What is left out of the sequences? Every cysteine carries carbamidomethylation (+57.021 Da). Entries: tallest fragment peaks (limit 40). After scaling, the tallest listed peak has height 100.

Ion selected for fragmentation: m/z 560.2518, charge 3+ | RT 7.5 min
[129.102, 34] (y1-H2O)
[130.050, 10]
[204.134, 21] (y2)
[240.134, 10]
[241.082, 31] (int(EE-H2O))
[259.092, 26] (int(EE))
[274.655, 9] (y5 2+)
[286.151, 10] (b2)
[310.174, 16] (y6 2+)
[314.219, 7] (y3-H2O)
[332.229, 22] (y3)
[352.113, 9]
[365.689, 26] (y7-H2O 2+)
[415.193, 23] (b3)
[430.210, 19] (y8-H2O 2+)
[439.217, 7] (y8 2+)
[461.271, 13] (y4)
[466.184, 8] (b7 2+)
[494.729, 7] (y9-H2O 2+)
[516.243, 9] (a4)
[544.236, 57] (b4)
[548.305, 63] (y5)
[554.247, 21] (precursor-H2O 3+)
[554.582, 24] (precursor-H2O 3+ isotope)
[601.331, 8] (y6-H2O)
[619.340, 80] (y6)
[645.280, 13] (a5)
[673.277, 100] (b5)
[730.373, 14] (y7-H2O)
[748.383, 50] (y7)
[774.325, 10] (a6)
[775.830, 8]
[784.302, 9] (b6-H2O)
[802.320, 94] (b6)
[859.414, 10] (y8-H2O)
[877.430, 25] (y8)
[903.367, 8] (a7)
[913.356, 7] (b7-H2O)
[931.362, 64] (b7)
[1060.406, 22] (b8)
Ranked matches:
1. REEEEEEEASEKGK - very strong, 99%
Formula: C66H107N19O32; Precursor mass error: +0.4 ppm; Protein match: Pre-mRNA-splicing factor ATP-dependent RNA helicase DHX16 (DHX16, O60231); Protein positions: 132-145; Residues the ladder does not order: R1-E2, G13-K14

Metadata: Species of origin: Homo sapiens. Conditions of this sample: strain: LoVo. The proteins underwent trypsin digestion. Note that fragmentation was by HCD.